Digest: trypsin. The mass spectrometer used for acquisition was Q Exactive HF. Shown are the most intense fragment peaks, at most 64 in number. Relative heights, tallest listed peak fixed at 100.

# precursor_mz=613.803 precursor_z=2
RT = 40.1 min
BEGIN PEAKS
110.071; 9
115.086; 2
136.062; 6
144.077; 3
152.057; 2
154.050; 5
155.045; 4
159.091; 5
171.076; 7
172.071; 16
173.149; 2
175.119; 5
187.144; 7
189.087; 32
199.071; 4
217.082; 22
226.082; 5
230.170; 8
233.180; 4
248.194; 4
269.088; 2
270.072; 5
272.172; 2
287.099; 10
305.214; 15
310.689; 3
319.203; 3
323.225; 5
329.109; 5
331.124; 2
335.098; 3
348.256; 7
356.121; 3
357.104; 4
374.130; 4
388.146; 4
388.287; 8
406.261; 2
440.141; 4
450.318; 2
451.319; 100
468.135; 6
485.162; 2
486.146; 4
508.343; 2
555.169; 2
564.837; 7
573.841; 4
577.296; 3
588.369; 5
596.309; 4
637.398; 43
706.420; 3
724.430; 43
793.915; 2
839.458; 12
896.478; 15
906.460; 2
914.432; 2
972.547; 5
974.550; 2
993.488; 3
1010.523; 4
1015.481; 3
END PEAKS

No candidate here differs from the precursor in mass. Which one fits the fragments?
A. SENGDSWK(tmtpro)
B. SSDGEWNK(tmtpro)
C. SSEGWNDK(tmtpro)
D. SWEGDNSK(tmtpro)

A

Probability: 0.99
Peak identities: 451.319 (y1), 724.430 (y3), 637.398 (y2), 189.087 (a2), 217.082 (b2), 172.071 (int. NG), 896.478 (y5), 305.214 (whole tag), 839.458 (y4), 287.099 (int. NGD), 159.091 (imm(W)), 1010.523 (y6), 374.130 (int. NGDS), 486.146 (b5-NH3), 388.146 (b4), 199.071 (b2-H2O), 993.488 (y6-NH3), 144.077 (int. NG-CO), 706.420 (y3-H2O), 331.124 (b3), 485.162 (b5-H2O)